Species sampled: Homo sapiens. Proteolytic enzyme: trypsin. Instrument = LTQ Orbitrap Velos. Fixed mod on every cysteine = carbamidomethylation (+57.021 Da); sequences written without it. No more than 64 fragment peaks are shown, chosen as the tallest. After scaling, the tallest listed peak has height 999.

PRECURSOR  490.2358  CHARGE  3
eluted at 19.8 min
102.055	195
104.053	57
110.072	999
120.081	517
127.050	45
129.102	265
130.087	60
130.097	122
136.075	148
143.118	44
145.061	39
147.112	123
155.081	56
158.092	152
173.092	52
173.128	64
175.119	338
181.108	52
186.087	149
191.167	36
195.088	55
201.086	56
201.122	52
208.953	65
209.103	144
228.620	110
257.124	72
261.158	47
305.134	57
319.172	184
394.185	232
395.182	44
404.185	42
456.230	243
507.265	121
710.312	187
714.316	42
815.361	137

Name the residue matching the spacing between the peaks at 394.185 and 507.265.
The spacing of 113.080 matches leucine or isoleucine (L/I), whose residue mass is 113.084.

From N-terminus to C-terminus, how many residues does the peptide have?
Length: 13 residues.

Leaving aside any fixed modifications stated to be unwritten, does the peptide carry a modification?
Negative.

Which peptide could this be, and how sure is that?
HANALFTEEHGSR [almost certain, 99%]

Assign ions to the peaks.
110.072 imm H, 120.081 imm F, 175.119 y1, 456.230 y4, 394.185 b4, 102.055 imm E, 319.172 y3, 158.092 y1-17, 186.087 int AN, 209.103 b2, 815.361 y7, 507.265 b5, 228.620 y4^2, 257.124 int ANA, 305.134 b3-18, 195.088 int HG, 181.108 a2, 261.158 int LF, 127.050 int GS-18, 714.316 y6, 145.061 int GS

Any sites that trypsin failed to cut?
Zero.

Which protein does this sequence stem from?
Collagen alpha-5(VI) chain (COL6A5, A8TX70), residues 899 to 911.